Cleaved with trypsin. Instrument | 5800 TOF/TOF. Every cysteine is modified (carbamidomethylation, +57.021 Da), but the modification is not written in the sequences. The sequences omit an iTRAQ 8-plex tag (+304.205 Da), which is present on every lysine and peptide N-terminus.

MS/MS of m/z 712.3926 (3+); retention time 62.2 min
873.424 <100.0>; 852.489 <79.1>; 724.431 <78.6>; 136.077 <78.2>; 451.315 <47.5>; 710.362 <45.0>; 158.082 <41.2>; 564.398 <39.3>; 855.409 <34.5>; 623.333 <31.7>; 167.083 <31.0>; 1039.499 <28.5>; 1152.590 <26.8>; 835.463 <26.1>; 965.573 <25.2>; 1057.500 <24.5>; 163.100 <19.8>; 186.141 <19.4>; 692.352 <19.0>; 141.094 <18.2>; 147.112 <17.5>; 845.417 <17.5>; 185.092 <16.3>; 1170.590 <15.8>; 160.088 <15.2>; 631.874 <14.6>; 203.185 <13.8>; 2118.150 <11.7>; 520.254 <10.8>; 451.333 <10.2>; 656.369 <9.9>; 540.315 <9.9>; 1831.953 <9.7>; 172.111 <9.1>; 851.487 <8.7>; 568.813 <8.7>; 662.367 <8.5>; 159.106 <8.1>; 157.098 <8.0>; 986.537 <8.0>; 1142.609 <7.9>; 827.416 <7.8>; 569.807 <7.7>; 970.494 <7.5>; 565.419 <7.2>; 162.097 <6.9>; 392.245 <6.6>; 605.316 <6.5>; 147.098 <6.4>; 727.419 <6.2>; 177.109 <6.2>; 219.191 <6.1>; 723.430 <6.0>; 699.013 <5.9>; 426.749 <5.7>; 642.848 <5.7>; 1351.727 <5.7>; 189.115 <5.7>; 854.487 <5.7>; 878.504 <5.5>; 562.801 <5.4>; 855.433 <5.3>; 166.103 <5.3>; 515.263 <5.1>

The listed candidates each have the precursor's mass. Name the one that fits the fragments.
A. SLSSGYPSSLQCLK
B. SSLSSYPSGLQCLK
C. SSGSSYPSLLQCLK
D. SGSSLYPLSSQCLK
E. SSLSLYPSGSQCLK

Answer: C, SSGSSYPSLLQCLK.

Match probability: 99%
Peak labels:
451.315,y1 +K
564.398,y2 +L
724.431,y3 +C
852.489,y4 +Q
426.749,y4 2+
965.573,y5 +L
631.874,y8 2+ +PSL
392.245,b1 +S
623.333,b4 +SGS
710.362,b5 +S
873.424,b6 +Y
1057.500,b8 +PS
1170.590,b9 +L
835.463,y4-NH3
605.316,b4-H2O
692.352,b5-H2O
855.409,b6-H2O
1039.499,b8-H2O
1152.590,b9-H2O
157.098,internal-PS-CO
167.083,internal-PS-H2O
185.092,internal-PS
515.263,internal-LLQC
136.077,immonium Y